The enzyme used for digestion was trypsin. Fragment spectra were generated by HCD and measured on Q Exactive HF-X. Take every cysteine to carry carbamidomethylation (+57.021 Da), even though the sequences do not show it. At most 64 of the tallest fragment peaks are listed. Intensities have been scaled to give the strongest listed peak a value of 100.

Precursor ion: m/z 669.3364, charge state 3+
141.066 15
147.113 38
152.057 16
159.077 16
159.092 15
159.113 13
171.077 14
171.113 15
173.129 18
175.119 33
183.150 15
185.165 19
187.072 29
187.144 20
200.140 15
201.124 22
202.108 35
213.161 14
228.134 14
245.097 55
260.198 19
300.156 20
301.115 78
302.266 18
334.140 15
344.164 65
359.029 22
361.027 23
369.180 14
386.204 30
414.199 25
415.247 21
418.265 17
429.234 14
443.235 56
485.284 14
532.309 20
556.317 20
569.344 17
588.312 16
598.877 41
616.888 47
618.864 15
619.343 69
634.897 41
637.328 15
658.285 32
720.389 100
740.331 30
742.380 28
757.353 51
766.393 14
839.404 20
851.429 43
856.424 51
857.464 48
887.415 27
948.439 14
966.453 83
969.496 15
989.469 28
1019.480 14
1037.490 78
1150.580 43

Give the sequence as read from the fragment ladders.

The neutral mass of the precursor (m/z 669.3364, 3+) is 2004.987 Da.

y series, read from the C-terminus, starting from water plus a proton (19.018):
y1 147.113: +128.095 = K
y2 260.198: +113.085 = L/I
y4 418.265: +158.067 = a gap (could be A + S, or G + T, in either order)
y5 532.309: +114.044 = N
y6 619.343: +87.034 = S
y7 720.389: +101.046 = T
y8 851.429: +131.040 = M
y9 966.453: +115.024 = D
y10 1037.490: +71.037 = A
y11 1150.580: +113.090 = L/I
Spacing between the final y ion and MH+: 855.41 = an open gap

b series, read from the N-terminus, starting from a proton (1.007):
b 187.072: +186.065 = a gap (could be W, or A + D, or E + G, in either order)
b 301.115: +114.043 = N
b 414.199: +113.084 = L/I
b 658.285: +244.086 = a gap (could be D + E, or M(+15.99) + P, in either order)
b 757.353: +99.068 = V
b 856.424: +99.071 = V
b 969.496: +113.072 = L/I

Result: [186.065]NL[244.086]VVLADMTSN[158.067]LK, incomplete where a mass is shown. Mass does not tell L from I, so L stands for either.

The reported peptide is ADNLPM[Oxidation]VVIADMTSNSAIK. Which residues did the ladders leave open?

186.065 Da is AD, whose residues add up to 186.064.
244.086 Da is PM[Oxidation], whose residues add up to 244.088.
158.067 Da is SA, whose residues add up to 158.069.
Calculated mass 2004.986 Da; observed 2004.987 Da.

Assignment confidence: 0.99
Explained peaks: 147.113 y_1, 260.198 y_2, 418.265 y_4, 532.309 y_5, 619.343 y_6, 720.389 y_7, 851.429 y_8, 966.453 y_9, 1037.490 y_10, 1150.580 y_11, 187.072 b_2, 301.115 b_3, 414.199 b_4, 658.285 b_6, 757.353 b_7, 856.424 b_8, 969.496 b_9, 201.124 y_4-NH3++, 948.439 y_9-H2O, 1019.480 y_10-H2O, 740.331 b_7-NH3, 839.404 b_8-NH3, 159.077 a_2, 386.204 a_4, 185.165 int(VI-CO), 200.140 int(NL-CO), 213.161 int(VI), 228.134 int(NL), 245.097 int(PM[Oxidation]), 300.156 int(IAD), 344.164 int(PM[Oxidation]V), 443.235 int(PM[Oxidation]VV), 556.317 int(PM[Oxidation]VVI)